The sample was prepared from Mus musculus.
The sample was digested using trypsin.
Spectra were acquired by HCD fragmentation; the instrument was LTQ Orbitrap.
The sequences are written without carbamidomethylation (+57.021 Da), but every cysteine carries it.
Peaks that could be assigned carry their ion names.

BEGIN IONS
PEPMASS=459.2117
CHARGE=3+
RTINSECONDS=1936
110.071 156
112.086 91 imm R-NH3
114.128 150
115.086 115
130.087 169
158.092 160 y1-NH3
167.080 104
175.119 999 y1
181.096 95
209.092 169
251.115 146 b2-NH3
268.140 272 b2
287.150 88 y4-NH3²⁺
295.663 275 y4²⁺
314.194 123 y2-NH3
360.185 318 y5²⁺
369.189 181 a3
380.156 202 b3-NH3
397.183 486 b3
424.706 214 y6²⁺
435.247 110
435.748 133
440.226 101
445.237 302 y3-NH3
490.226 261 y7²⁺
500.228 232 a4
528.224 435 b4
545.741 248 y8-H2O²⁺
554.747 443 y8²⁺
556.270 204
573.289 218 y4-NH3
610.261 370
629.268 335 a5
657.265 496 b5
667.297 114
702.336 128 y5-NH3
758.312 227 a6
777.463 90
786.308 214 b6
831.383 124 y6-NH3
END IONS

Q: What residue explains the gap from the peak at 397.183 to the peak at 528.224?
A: The gap is 131.041, which matches methionine (M), residue mass 131.040.

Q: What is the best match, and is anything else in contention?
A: [Gln->pyro-Glu]-QREMEEQMRR (99%)

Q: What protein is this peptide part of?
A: Splicing factor, proline- and glutamine-rich (Sfpq, Q8VIJ6), residues 574 to 583.